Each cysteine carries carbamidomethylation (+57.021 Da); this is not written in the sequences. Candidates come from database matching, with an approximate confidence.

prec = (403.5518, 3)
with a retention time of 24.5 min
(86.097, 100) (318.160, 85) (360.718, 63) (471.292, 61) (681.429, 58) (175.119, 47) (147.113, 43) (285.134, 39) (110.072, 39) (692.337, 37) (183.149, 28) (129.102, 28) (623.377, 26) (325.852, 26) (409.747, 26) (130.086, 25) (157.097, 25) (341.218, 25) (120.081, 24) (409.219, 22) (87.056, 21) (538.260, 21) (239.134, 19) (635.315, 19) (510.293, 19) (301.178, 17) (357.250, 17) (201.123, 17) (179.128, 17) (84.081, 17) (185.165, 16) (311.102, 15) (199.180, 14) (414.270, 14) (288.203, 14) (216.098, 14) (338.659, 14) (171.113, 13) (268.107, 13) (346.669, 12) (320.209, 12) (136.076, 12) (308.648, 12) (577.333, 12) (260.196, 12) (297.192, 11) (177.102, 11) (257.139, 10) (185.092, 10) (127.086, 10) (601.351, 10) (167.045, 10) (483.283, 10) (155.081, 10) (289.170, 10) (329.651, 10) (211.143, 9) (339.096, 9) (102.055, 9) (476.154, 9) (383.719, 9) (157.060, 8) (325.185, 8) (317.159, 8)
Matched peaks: y1 +K (147.11), y2 +I (260.20), y3 +P (357.25), y3 2+ (179.13), y4 +G (414.27), y5 +G (471.29), y7 +PI (681.43), y7 2+ (341.22), y8 2+ +H (409.75), y9 2+ +F (483.28), y1-H2O (129.10), y1-NH3 (130.09), a1 (87.06), a2 (216.10), internal PIGG (325.19), imm(K-NH3) (84.08), imm(L/I) (86.10), imm(E) (102.06), imm(H) (110.07), imm(F) (120.08)
Interpretation: NEFHPIGGPIK [very high, 99%]
Calculated monoisotopic mass: 1207.6350 Da; Intensity explained: 41%; Bonds covered: 8 of 10; Source protein: Actin-interacting protein 1 (PSYICH_LOCUS10029, A0A9P0GHV1); Observed mass: 1207.634 Da; Order taken from the database: N1-E2, P5-I6

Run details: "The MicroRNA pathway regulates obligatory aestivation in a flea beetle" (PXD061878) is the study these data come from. Species: Psylliodes chrysocephalus. Recorded for this sample: material: whole body, adult females (pool of 4). The digestion used trypsin. Tandem mass spectra were obtained on Q Exactive by means of HCD fragmentation.